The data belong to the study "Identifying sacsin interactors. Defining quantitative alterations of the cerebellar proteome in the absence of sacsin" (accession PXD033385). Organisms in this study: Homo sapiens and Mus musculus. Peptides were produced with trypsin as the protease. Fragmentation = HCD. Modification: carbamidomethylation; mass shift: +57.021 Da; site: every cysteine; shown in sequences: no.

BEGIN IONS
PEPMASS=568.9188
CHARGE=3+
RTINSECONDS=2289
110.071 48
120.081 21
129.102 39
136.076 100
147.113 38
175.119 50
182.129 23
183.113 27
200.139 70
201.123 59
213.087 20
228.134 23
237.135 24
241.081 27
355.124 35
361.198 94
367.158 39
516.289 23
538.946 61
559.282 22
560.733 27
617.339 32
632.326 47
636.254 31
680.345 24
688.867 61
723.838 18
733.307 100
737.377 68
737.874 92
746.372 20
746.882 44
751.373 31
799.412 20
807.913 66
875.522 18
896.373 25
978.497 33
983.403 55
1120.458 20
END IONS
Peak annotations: y(1) +R at 175.12, y(2) +W at 361.20, y(4) +CD at 636.25, y(5) +P at 733.31, y(5)²⁺ at 367.16, y(6) +Y at 896.37, y(7) +S at 983.40, y(8) +H at 1120.46, y(8)²⁺ at 560.73, y(11)²⁺ +NIV at 723.84, b(2)-H2O at 241.08, b(3)-H2O at 355.12, immonium H at 110.07, immonium Y at 136.08
Likeliest peptide: EENIVHSYPCDWR (secure)
PTMs: only the fixed ones | Calculated monoisotopic mass: 1703.7362 Da | Share of listed intensity explained: 40% | Precursor neutral mass: 1703.735 Da | Order not fixed by the main ion series: N3-V5, C10-D11